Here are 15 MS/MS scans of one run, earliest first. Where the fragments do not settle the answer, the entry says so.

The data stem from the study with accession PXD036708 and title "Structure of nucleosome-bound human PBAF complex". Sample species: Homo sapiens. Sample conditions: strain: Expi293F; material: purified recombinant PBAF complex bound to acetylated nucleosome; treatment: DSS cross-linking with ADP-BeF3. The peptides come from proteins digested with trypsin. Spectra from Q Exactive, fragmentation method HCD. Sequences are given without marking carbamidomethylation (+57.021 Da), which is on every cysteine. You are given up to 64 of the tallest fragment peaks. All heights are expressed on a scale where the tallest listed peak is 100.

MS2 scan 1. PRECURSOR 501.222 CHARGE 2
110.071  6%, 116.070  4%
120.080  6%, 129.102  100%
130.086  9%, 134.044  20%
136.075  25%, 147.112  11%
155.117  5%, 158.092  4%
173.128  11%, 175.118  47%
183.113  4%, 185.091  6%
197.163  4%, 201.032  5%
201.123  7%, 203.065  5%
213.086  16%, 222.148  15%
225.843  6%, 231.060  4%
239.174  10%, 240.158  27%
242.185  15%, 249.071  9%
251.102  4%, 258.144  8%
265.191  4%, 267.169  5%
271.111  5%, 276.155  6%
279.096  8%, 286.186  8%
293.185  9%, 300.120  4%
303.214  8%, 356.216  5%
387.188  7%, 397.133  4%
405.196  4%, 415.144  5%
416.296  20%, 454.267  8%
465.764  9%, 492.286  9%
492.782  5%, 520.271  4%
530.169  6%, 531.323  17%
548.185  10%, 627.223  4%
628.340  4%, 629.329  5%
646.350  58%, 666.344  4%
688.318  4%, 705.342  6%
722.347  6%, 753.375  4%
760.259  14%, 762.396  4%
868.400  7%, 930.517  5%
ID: KIPDPDSDD
Est. probability: 80%
Not ruled out: something else, 20%
Fragment matches: {"134.044": "y1", "231.060": "y2-H2O", "242.185": "b2", "249.071": "y2", "454.267": "b4", "530.169": "y5-H2O", "548.185": "y5", "666.344": "b6", "753.375": "b7", "760.259": "y7", "868.400": "b8"}

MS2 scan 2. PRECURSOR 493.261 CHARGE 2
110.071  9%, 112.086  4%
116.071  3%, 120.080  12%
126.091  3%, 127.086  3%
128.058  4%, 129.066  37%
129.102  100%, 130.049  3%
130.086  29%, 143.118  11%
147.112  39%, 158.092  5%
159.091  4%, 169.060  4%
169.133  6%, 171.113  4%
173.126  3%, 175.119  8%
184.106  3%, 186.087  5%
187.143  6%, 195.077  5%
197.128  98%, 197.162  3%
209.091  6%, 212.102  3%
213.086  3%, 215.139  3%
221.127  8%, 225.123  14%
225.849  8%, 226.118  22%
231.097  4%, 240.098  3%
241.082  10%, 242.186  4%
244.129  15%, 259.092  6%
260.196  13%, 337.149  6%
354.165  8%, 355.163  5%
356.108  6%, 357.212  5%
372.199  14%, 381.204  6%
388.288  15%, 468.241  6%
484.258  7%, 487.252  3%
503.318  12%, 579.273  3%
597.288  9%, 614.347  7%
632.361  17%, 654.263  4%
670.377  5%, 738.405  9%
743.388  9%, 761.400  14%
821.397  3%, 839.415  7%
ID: [Glu->pyro-Glu]-EIEEDKLK
Est. probability: 75%
Not ruled out: something else, 25%
Fragment matches: {"129.102": "y1-H2O", "130.086": "y1-NH3", "147.112": "y1", "197.128": "a2", "225.123": "b2", "231.097": "internal EE-CO", "241.082": "internal EE-H2O", "242.186": "y2-H2O", "244.129": "internal DK", "259.092": "internal EE", "260.196": "y2", "354.165": "b3", "357.212": "internal DKL", "372.199": "y6-H2O²⁺", "381.204": "y6²⁺", "388.288": "y3", "484.258": "parent-H2O²⁺", "503.318": "y4", "614.347": "y5-H2O", "632.361": "y5", "743.388": "y6-H2O", "761.400": "y6", "821.397": "b7-H2O", "839.415": "b7"}

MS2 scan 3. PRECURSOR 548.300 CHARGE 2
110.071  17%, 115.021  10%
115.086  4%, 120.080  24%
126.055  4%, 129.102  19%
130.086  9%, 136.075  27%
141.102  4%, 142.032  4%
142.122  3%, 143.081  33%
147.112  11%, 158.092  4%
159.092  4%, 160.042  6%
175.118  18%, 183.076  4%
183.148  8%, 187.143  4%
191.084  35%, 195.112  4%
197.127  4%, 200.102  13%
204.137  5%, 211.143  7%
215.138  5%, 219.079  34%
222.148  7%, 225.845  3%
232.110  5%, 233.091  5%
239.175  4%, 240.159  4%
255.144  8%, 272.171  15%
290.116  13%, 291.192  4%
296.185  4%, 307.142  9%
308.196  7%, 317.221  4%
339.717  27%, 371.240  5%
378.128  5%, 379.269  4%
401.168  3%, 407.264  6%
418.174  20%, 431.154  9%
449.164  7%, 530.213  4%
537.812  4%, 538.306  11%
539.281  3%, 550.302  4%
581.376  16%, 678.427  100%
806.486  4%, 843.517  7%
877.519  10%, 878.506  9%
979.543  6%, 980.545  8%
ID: SMAQPPIVPR
Est. probability: 99%
Not ruled out: -
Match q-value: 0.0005 | Species: Homo sapiens
Fragment matches: {"158.092": "y1-NH3", "175.118": "y1", "183.148": "internal PI-CO", "191.084": "a2", "195.112": "internal PP", "197.127": "internal VP", "200.102": "internal AQ", "211.143": "internal PI", "219.079": "b2", "255.144": "y2-NH3", "272.171": "y2", "290.116": "b3", "291.192": "y5²⁺", "308.196": "internal PPI", "339.717": "y6²⁺", "371.240": "y3", "407.264": "internal PPIV", "418.174": "b4", "581.376": "y5", "678.427": "y6", "806.486": "y7", "877.519": "y8"}

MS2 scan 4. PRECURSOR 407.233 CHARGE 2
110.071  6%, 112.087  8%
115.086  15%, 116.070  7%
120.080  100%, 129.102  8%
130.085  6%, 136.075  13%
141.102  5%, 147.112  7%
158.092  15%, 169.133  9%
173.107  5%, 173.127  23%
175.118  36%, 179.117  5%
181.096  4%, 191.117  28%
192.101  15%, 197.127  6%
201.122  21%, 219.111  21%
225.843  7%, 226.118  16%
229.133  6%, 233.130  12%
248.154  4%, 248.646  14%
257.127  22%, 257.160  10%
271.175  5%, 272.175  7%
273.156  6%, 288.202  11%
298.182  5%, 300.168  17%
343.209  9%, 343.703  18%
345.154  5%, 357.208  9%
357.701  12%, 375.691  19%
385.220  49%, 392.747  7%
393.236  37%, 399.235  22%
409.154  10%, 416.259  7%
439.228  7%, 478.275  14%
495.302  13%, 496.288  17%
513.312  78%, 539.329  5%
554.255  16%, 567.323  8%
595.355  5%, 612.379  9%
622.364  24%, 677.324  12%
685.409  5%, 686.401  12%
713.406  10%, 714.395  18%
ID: unknown

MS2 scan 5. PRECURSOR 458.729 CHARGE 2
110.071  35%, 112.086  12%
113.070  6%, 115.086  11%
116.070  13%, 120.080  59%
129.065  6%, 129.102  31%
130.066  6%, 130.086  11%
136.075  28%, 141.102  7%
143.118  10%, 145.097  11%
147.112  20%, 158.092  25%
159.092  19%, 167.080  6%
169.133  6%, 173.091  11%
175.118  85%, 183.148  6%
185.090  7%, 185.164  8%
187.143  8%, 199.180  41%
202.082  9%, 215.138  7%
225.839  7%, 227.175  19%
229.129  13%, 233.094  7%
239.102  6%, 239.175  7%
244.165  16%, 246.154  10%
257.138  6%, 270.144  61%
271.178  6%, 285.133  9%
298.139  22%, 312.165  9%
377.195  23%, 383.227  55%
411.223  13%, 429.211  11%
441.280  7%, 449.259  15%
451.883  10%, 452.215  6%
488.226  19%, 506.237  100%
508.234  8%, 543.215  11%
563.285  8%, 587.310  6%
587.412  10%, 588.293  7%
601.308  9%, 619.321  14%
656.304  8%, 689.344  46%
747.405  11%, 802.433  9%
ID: SD[Dehydrated]LLEMAR
Est. probability: 50%
Not ruled out: S[Dehydrated]DLLEMAR, 35%
Species: Homo sapiens
Fragment matches, taking the likeliest candidate: {"112.086": "Imm-R-NH3", "158.092": "y1-NH3", "175.118": "y1", "229.129": "y2-NH3", "246.154": "y2", "270.144": "a3", "298.139": "b3", "377.195": "y3", "383.227": "a4", "411.223": "b4", "488.226": "y4-H2O", "506.237": "y4", "601.308": "y5-H2O", "619.321": "y5"}

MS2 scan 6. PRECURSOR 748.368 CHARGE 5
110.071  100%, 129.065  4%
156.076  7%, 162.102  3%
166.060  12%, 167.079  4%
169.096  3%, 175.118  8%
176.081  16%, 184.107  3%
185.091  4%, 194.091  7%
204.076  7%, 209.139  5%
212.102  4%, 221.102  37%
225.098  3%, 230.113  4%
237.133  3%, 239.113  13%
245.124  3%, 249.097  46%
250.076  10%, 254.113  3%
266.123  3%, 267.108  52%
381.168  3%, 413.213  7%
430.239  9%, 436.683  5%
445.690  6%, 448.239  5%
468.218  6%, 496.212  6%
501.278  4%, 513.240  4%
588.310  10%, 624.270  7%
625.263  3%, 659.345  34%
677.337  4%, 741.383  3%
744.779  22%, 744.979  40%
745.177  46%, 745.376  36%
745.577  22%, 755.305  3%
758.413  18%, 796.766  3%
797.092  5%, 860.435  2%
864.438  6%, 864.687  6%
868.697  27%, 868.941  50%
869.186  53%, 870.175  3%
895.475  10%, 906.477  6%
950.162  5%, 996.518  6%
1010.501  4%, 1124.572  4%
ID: EHPSSSHQMLSEIRPQAIEQVQTQTHVASAPASR
Est. probability: 90%
Not ruled out: -
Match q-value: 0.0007 | Species: Homo sapiens
Fragment matches: {"110.071": "Imm-H", "169.096": "internal AP", "175.118": "y1", "185.091": "internal PS", "209.139": "internal HV-CO", "212.102": "internal QT-H2O", "225.098": "internal SH", "230.113": "internal QT", "237.133": "internal HV", "239.113": "a2", "245.124": "y2-NH3", "249.097": "b2-H2O", "266.123": "internal HQ", "267.108": "b2", "413.213": "y4-NH3", "430.239": "y4", "436.683": "b8-H2O²⁺", "445.690": "b8²⁺", "448.239": "y9²⁺", "468.218": "internal TQTH", "496.212": "internal PSSSH", "501.278": "y5", "588.310": "y6", "624.270": "internal PSSSHQ", "625.263": "b6", "659.345": "y7", "677.337": "y13²⁺", "741.383": "y8-NH3", "744.779": "parent-H2O⁵⁺", "744.979": "parent-H2O⁵⁺ 13C", "745.177": "parent-H2O⁵⁺ 13C2", "745.376": "parent-H2O⁵⁺ 13C3", "758.413": "y8", "796.766": "y22³⁺", "895.475": "y9", "906.477": "y25³⁺", "950.162": "y26³⁺", "996.518": "y10", "1124.572": "y11"}

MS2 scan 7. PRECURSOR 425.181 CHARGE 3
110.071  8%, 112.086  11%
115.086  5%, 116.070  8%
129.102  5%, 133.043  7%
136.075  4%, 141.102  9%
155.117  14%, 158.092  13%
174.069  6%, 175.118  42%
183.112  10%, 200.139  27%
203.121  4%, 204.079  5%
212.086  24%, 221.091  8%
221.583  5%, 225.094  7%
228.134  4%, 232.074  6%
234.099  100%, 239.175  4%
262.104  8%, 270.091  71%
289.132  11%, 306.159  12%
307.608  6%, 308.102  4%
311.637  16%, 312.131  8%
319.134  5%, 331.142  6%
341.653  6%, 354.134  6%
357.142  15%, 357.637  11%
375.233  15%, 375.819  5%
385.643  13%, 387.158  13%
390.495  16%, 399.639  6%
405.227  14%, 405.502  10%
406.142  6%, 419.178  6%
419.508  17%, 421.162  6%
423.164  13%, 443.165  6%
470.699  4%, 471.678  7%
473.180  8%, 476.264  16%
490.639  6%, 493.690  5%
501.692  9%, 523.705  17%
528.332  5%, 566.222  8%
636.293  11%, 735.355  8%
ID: NLTGDVCAVMR, carrying a calcium ion in place of two protons (+37.947 Da) at an undetermined site
Est. probability: 90%
Not ruled out: -
Species: Homo sapiens
Fragment matches: {"112.086": "Imm-R-NH3", "133.043": "Imm-C(cam)", "158.092": "y1-NH3", "175.118": "y1", "200.139": "a2", "228.134": "b2", "289.132": "y2-NH3", "306.159": "y2", "331.142": "internal VCA", "405.227": "y3", "419.178": "parent-H2O³⁺", "419.508": "parent-NH3³⁺", "473.180": "y8²⁺", "476.264": "y4", "523.705": "y9²⁺", "636.293": "y5", "735.355": "y6"}

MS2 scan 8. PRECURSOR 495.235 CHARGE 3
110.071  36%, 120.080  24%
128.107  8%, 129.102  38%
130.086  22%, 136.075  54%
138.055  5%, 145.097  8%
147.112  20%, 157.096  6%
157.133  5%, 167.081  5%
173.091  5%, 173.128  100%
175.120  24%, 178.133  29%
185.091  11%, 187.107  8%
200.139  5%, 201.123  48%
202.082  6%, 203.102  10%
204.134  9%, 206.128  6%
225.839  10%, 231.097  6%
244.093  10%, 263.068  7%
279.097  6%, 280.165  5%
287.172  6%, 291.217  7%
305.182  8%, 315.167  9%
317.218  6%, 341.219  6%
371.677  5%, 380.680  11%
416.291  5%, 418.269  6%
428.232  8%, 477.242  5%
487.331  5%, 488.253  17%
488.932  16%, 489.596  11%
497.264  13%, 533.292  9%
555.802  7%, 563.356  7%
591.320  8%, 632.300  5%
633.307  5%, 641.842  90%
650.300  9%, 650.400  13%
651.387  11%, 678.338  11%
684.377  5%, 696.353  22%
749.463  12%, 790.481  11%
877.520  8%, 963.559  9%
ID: TT[Dehydrated]EMETIYDLGTK
Est. probability: 20%
Not ruled out: T[Dehydrated]TEMETIYDLGTK, 20%; TTEMET[Dehydrated]IYDLGTK, 20%; TTE[Dehydrated]METIYDLGTK, 10%; something else, 30%
Fragment matches, taking the likeliest candidate: {"129.102": "y1-H2O", "130.086": "y1-NH3", "136.075": "Imm-Y", "147.112": "y1", "157.096": "a2", "167.081": "b2-H2O", "185.091": "b2", "201.123": "y4-NH3²⁺", "287.172": "y3-H2O", "305.182": "y3", "418.269": "y4", "533.292": "y5", "650.300": "y11²⁺", "678.338": "y6-H2O", "696.353": "y6"}

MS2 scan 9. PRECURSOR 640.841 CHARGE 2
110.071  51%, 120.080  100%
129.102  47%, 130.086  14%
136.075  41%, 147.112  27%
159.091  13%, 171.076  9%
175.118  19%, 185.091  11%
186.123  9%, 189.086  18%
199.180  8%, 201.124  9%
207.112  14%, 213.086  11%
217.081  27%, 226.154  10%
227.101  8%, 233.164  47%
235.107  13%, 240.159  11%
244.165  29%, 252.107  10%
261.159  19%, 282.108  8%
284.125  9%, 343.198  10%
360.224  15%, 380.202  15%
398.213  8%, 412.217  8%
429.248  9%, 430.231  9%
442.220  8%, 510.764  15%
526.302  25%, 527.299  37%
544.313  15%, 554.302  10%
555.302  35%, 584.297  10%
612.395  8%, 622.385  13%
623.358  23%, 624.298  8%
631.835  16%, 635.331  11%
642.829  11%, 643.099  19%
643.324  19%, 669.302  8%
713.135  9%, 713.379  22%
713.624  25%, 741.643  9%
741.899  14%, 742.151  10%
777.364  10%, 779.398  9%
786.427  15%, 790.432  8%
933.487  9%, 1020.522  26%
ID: LFSFYHNKPK
Est. probability: 99%
Not ruled out: -
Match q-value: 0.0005 | Species: Homo sapiens
Fragment matches: {"110.071": "Imm-H", "120.080": "Imm-F", "129.102": "y1-H2O", "130.086": "y1-NH3", "136.075": "Imm-Y", "147.112": "y1", "207.112": "internal FS-CO", "226.154": "y2-H2O", "233.164": "a2", "235.107": "internal FS", "244.165": "y2", "252.107": "internal HN", "261.159": "b2", "380.202": "internal HNK", "510.764": "y8²⁺", "584.297": "y9²⁺", "623.358": "y5", "631.835": "parent-H2O²⁺", "777.364": "b6-H2O", "786.427": "y6", "933.487": "y7", "1020.522": "y8"}

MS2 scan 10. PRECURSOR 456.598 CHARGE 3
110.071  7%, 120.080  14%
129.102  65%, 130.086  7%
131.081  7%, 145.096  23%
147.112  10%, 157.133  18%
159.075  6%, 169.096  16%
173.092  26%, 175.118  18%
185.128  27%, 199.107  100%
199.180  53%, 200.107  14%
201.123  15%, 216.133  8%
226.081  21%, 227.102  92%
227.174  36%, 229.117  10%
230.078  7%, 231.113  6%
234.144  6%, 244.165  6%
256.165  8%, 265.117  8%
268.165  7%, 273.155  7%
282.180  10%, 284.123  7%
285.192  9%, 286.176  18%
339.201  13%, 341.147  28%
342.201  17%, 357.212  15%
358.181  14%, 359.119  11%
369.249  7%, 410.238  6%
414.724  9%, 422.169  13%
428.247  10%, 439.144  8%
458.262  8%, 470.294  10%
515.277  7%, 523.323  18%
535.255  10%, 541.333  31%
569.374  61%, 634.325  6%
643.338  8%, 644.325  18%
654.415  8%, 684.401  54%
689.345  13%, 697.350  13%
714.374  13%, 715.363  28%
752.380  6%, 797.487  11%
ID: TALALAIAQELGS[Dehydrated]K
Est. probability: 55%
Not ruled out: TALALAIAQE[Dehydrated]LGSK, 30%; something else, 15%
Species: Homo sapiens
Fragment matches, taking the likeliest candidate: {"129.102": "y1-H2O", "130.086": "y1-NH3", "145.096": "a2", "147.112": "y1", "173.092": "b2", "199.107": "y2-NH3", "216.133": "y2", "256.165": "internal ALA", "268.165": "b3-H2O", "273.155": "y3", "286.176": "b3", "339.201": "b4-H2O", "357.212": "b4", "369.249": "internal ALAL", "470.294": "b5", "515.277": "y5", "523.323": "b6-H2O", "541.333": "b6", "643.338": "y6", "654.415": "b7", "697.350": "y7-NH3", "714.374": "y7"}

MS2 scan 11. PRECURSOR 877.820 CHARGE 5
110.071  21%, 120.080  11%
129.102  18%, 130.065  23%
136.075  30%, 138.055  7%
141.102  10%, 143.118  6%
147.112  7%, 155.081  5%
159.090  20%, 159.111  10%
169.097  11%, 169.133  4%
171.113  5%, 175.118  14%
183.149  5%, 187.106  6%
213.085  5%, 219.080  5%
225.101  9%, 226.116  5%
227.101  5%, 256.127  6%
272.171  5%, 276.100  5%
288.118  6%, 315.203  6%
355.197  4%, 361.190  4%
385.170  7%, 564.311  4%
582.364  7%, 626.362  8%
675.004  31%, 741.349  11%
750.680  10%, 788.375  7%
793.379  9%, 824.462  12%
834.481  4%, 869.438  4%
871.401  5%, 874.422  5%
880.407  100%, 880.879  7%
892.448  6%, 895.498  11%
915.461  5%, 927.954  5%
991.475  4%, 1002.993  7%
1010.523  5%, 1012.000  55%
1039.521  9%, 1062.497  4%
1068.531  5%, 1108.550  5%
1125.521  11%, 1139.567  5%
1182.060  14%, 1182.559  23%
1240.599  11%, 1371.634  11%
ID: DKQVLLHWGYYPDSYD[Dehydrated]TWIPASEIEASVEDAPTPEKPR
Est. probability: 10%
Not ruled out: DKQVLLHWGYYPD[Dehydrated]SYDTWIPASEIEASVEDAPTPEKPR, 10%; DKQVLLHWGYYPDSYDT[Dehydrated]WIPASEIEASVEDAPTPEKPR, 10%; DKQVLLHWGYYPDS[Dehydrated]YDTWIPASEIEASVEDAPTPEKPR, 5%; something else, 65%
Fragment matches, taking the likeliest candidate: {"110.071": "Imm-H", "136.075": "Imm-Y", "141.102": "internal PA-CO", "159.090": "Imm-W", "159.111": "internal SV-CO", "169.097": "internal PA", "175.118": "y1", "187.106": "internal SV", "213.085": "internal PD", "226.116": "b2-H2O", "227.101": "b2-NH3", "256.127": "internal PAS", "272.171": "y2", "288.118": "internal ASE", "355.197": "internal PEK", "385.170": "internal PASE", "626.362": "y5", "675.004": "y19³⁺", "750.680": "b18³⁺", "788.375": "b19³⁺", "824.462": "y7", "834.481": "b7", "874.422": "parent-NH3⁵⁺", "895.498": "y8", "927.954": "y17²⁺", "1002.993": "y19-H2O²⁺", "1010.523": "y9", "1012.000": "y19²⁺", "1125.521": "b18²⁺", "1139.567": "y10", "1182.060": "b19²⁺", "1182.559": "b19²⁺ 13C"}

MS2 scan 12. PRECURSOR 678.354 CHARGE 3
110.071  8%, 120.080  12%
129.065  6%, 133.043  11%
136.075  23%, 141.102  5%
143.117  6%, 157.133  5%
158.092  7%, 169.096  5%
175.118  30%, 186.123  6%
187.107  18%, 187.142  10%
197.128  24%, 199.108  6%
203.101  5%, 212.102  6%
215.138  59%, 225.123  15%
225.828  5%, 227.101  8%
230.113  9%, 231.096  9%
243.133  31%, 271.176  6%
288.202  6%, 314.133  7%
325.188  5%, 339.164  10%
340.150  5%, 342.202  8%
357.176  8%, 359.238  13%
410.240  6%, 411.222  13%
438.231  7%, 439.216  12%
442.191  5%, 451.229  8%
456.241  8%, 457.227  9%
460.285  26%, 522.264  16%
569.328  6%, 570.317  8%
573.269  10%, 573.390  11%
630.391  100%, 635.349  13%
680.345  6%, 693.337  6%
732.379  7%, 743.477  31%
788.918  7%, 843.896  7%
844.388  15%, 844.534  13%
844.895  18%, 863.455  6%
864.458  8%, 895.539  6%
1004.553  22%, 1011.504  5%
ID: ELNVITETQ[Deamidated]CTLGLTALR
Est. probability: 20%
Not ruled out: ELN[Deamidated]VITETQCTLGLTALR, 20%; ELNVITETQCTLGLTALR via the M+1 peak, 10%; something else, 50%
Fragment matches, taking the likeliest candidate: {"133.043": "Imm-C(cam)", "158.092": "y1-NH3", "175.118": "y1", "203.101": "internal TE-CO", "215.138": "a2", "225.123": "b2-H2O", "231.096": "internal TE", "243.133": "b2", "271.176": "y2-NH3", "288.202": "y2", "339.164": "b3-H2O", "340.150": "b3-NH3", "357.176": "b3", "359.238": "y3", "438.231": "b4-H2O", "439.216": "b4-NH3", "456.241": "b4", "460.285": "y4", "569.328": "b5", "630.391": "y6", "743.477": "y7", "1004.553": "y9", "1011.504": "b9-H2O"}

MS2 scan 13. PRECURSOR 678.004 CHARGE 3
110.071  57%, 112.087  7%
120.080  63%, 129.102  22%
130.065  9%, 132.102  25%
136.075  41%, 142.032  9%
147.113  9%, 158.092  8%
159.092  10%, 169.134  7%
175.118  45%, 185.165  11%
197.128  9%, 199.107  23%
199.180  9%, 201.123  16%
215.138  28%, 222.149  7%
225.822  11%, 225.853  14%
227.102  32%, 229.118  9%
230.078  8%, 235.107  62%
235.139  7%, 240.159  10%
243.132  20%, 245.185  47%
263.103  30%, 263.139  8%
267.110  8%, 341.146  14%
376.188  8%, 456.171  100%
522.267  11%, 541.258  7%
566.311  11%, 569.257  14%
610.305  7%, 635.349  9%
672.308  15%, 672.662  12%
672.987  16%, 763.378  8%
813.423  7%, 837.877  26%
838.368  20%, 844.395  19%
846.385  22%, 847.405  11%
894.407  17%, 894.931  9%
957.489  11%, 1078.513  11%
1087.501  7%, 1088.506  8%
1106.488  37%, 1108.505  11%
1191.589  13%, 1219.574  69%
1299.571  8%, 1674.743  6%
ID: DFLSCRPTEIPENDILL
Est. probability: 90%
Not ruled out: -
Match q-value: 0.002 | Species: Homo sapiens
Fragment matches: {"112.087": "Imm-R-NH3", "120.080": "Imm-F", "132.102": "y1", "235.107": "a2", "245.185": "y2", "263.103": "b2", "341.146": "internal PEN", "376.188": "b3", "456.171": "internal PEND", "569.257": "internal PENDI", "813.423": "y7", "837.877": "b14²⁺", "894.407": "b15²⁺", "1106.488": "b9", "1219.574": "b10", "1674.743": "b14"}

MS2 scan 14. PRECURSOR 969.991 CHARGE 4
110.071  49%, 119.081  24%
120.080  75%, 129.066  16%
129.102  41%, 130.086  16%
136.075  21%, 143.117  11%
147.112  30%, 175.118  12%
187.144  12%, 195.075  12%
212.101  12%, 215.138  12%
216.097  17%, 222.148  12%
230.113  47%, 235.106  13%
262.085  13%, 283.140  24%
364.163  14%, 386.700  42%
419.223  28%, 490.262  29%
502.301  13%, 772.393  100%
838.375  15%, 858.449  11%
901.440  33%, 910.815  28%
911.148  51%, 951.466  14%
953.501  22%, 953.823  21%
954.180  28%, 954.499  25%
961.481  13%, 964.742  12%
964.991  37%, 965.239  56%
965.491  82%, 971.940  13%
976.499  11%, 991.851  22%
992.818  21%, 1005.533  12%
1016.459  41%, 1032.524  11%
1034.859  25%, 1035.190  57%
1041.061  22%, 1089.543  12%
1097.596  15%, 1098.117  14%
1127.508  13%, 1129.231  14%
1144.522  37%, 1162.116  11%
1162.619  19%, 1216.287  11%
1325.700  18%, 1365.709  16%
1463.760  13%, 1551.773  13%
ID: TQM[Oxidation]NSFLLSTASQQEIATLDNKIHETIETINQLK via the M+1 peak
Est. probability: 55%
Not ruled out: TQM[Oxidation]NSFLLSTASQ[Deamidated]QEIATLDNKIHETIETINQLK, 15%; TQM[Oxidation]NSFLLSTASQQ[Deamidated]EIATLDNKIHETIETINQLK, 15%; something else, 15%
Species: Homo sapiens
Fragment matches, taking the likeliest candidate: {"110.071": "Imm-H", "120.080": "Imm-F", "129.102": "y1-H2O", "130.086": "y1-NH3", "147.112": "y1", "212.101": "b2-H2O", "230.113": "b2", "502.301": "y4", "838.375": "b7", "951.466": "b8", "965.239": "parent-H2O⁴⁺", "965.491": "parent-NH3⁴⁺", "1005.533": "y17²⁺", "1041.061": "y18²⁺", "1097.596": "y19²⁺", "1162.116": "y20²⁺", "1162.619": "y20²⁺ 13C", "1216.287": "y32³⁺", "1325.700": "y11"}

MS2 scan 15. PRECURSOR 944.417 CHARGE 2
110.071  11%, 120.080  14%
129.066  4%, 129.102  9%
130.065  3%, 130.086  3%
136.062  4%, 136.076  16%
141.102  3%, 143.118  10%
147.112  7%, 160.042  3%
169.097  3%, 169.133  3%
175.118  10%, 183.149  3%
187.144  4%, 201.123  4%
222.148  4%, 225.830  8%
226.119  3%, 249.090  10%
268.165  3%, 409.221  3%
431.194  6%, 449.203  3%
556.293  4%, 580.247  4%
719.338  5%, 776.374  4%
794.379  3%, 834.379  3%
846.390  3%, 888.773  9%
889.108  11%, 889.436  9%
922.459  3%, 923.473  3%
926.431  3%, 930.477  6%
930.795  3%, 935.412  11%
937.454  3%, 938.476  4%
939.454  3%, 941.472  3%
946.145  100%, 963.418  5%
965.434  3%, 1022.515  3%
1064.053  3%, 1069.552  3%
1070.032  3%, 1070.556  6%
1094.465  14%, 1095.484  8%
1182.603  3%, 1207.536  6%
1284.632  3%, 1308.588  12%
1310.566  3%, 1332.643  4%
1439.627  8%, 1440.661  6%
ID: M[Oxidation]TSLMTIMEDYFAYR
Est. probability: 99%
Not ruled out: -
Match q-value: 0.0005 | Species: Homo sapiens
Fragment matches: {"120.080": "Imm-F", "136.076": "Imm-Y", "175.118": "y1", "249.090": "b2", "409.221": "y3", "431.194": "b4-H2O", "449.203": "b4", "556.293": "y4", "580.247": "b5", "719.338": "y5", "776.374": "b7-H2O", "794.379": "b7", "834.379": "y6", "935.412": "parent-H2O²⁺", "963.418": "y7", "1094.465": "y8", "1207.536": "y9", "1308.588": "y10", "1439.627": "y11"}